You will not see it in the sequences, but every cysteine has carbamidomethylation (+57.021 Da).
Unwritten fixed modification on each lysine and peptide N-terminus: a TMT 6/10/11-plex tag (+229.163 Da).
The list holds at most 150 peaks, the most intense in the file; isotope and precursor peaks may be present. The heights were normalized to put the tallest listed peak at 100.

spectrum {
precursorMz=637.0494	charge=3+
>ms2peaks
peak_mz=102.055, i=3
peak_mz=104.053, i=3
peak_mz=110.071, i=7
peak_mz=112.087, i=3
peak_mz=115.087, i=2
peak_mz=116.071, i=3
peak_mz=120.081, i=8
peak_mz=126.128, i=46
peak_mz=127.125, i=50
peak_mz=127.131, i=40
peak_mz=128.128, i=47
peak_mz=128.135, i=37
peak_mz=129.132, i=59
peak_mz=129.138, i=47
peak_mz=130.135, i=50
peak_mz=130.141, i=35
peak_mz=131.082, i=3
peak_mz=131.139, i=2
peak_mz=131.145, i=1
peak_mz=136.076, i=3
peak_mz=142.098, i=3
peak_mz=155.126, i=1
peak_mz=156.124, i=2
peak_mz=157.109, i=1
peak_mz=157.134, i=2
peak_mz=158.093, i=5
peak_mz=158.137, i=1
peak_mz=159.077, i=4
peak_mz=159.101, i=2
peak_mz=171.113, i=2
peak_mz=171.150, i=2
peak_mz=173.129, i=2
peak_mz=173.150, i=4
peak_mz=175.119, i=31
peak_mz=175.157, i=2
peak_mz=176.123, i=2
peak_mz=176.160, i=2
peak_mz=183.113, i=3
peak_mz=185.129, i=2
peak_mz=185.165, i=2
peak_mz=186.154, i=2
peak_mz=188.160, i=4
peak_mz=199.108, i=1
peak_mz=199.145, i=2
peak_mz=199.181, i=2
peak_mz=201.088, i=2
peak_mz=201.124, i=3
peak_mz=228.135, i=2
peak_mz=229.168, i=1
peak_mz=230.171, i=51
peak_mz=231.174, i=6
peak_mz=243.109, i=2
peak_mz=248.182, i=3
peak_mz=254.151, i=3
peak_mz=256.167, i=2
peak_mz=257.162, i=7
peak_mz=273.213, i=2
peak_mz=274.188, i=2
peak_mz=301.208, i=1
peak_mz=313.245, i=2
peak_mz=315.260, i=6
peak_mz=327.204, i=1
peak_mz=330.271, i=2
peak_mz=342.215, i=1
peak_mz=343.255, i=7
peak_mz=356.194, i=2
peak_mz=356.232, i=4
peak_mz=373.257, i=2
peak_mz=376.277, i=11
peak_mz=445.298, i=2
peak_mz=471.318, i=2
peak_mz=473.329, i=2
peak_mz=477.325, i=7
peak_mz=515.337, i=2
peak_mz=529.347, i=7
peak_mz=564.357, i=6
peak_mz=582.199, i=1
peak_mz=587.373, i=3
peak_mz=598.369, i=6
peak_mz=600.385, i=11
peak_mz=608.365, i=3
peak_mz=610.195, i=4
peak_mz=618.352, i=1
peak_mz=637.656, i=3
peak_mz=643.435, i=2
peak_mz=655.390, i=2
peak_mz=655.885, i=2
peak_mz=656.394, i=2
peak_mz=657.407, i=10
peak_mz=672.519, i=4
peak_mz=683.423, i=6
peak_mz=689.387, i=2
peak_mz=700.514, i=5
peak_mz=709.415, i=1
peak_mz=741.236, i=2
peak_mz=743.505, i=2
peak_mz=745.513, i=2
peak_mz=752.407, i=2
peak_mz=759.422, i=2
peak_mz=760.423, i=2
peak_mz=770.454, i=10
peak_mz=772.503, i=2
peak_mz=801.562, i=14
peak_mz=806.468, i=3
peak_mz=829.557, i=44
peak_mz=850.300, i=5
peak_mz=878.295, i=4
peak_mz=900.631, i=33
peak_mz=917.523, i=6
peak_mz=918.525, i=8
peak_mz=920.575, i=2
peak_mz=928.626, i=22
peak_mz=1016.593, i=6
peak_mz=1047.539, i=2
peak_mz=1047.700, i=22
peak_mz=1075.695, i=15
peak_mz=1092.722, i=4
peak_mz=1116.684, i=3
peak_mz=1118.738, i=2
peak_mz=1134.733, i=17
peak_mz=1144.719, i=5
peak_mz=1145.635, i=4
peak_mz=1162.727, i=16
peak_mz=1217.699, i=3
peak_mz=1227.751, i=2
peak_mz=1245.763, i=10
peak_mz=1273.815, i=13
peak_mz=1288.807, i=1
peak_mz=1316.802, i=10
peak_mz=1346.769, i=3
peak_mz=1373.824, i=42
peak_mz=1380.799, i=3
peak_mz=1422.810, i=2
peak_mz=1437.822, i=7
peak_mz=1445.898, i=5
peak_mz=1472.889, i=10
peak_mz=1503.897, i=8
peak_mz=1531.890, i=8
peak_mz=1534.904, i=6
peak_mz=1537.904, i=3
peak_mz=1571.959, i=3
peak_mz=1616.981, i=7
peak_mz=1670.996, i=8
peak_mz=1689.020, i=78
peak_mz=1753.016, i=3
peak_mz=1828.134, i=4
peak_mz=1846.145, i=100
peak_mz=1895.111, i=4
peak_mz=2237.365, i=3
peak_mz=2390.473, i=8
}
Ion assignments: y1 +R (175.119); y2 +V (274.188); y3 +V (373.257); y5 +GV (529.347); y6 +A (600.385); b1 +L (343.255); b2 +K (700.514); b3 +E (829.557); b4 +V (928.626); b5 +F (1075.695); b6 +S (1162.727); b7++ +M(+15.99) (655.390); b8 +A (1380.799); b9 +G (1437.822); y1-H2O (157.109); y1-NH3 (158.093); y2-NH3 (257.162); y3-NH3 (356.232); y7-CH4SO (683.423); y8-CH4SO (770.454); y9-CH4SO (917.523); y10-CH4SO (1016.593); y11-CH4SO (1145.635); b6-H2O (1144.719); b7-CH4SO (1245.763); b8-CH4SO (1316.802); b9-CH4SO (1373.824); b10-CH4SO (1472.889); b11-CH4SO (1571.959); a1 (315.260); a2 (672.519); a3 (801.562); a4 (900.631); a5 (1047.700); a6 (1134.733); internal AGV (228.135); internal GVV (256.167); internal AGVV (327.204); immonium E (102.055); immonium M (104.053); immonium R-NH3 (112.087); immonium F (120.081); whole tag (230.171); reporter ion (126.128); reporter ion (127.125); reporter ion (127.131); reporter ion (128.128); reporter ion (128.135); reporter ion (129.132); reporter ion (129.138); reporter ion (130.135); reporter ion (130.141); reporter ion (131.139); reporter ion (131.145); y1 isotope (176.123); whole tag isotope (231.174)
Proposed peptide: LKEVFSM(+15.99)AGVVVR
Conf.: very high, 99%
PTMs: oxidation on M7; Formula: C81[13C]8H151N19[15N]2O22S; Mass error: -0.5 ppm; Intensity explained: 65%; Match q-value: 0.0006; Species: Homo sapiens; Neutral mass: 1908.126 Da; Order not shown by the fragments: none

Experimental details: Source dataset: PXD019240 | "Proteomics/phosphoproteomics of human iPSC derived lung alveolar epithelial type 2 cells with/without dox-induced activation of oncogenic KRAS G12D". The sample was obtained from Homo sapiens. Recorded for this sample: strain: iPSC line with NKX2-1 GFP and SFTPC tdTomato reporters; material: iPSC-derived alveolar epithelial type 2 cells; genotype: doxycycline-inducible KRAS G12D in AAVS1; extract: whole proteome; tmt mix: doxycycline vs vehicle. Proteins were subjected to digestion with trypsin. Spectra were acquired on Q Exactive HF-X. The software merged each recognised isotope cluster into one peak at charge 1.